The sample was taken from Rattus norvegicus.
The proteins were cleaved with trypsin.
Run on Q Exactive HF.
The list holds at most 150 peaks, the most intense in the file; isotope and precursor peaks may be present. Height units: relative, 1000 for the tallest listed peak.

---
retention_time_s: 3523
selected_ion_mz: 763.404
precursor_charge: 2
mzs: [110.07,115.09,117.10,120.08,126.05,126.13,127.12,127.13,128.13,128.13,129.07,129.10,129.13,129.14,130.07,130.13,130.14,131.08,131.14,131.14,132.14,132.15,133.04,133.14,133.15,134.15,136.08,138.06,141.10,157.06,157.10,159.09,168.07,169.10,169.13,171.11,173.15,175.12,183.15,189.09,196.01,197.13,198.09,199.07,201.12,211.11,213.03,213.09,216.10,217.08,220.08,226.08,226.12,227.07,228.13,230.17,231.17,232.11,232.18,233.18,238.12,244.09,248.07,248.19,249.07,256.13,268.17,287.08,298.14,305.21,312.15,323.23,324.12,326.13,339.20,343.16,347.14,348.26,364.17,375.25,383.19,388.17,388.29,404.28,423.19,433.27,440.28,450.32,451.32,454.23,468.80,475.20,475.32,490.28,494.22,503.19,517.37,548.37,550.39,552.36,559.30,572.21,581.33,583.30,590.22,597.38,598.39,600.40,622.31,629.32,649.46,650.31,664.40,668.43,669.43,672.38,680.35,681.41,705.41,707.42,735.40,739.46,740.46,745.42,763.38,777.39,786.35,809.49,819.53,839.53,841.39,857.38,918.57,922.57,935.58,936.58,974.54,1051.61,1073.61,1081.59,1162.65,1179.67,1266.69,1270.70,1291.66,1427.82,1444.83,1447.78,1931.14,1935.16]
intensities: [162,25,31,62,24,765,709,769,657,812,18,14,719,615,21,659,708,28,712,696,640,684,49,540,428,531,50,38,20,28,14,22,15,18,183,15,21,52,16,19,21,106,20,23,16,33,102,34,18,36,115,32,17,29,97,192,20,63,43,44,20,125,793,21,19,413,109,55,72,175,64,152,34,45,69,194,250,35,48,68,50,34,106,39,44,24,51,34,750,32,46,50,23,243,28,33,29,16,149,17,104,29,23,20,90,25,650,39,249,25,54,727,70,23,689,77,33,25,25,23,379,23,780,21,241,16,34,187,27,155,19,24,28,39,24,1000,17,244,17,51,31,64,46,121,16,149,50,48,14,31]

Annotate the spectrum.
120.08: immonium F; 126.13: reporter ion; 127.12: reporter ion; 127.13: reporter ion; 128.13: reporter ion; 128.13: reporter ion; 129.13: reporter ion; 129.14: reporter ion; 130.13: reporter ion; 130.14: reporter ion; 131.14: reporter ion; 131.14: reporter ion; 132.14: reporter ion; 132.15: reporter ion; 133.04: immonium C(cam); 133.14: reporter ion; 133.15: reporter ion; 134.15: reporter ion; 169.13: internal-PV-CO; 171.11: internal-VA; 197.13: internal-PV; 213.09: internal-DP; 216.10: internal-QD-CO; 220.08: a2; 228.13: internal-VQ; 244.09: internal-QD; 248.07: b2; 249.07: b2 13C; 268.17: internal-PVA; 305.21: whole tag; 312.15: internal-DPV; 339.20: internal-PVAA; 343.16: internal-VQD; 347.14: b3; 383.19: internal-DPVA; 388.17: internal-C[Carbamidomethyl]VQ; 451.32: y1; 468.80: y6^2; 475.20: b4; 503.19: internal-C[Carbamidomethyl]VQD; 572.21: b5-H2O; 581.33: y8-H2O^2; 590.22: b5; 598.39: y2; 669.43: y3; 740.46: y4; 786.35: b7; 839.53: y5; 857.38: b8; 936.58: y6; 1051.61: y7; 1162.65: y8-NH3; 1179.67: y8

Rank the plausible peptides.
SC[Carbamidomethyl]VQDPVAAFK[TMTpro]
ID confidence: almost certain

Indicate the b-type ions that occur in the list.
b2, b3, b4, b5, b7 and b8.

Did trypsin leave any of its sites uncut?
Zero missed sites.

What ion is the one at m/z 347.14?
m/z 347.14 is labelled b3, which refers to the first 3 residues (SCV), charge 1+.

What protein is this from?
Protein TANC1 (Tanc1, Q6F6B3), residues 546 to 556.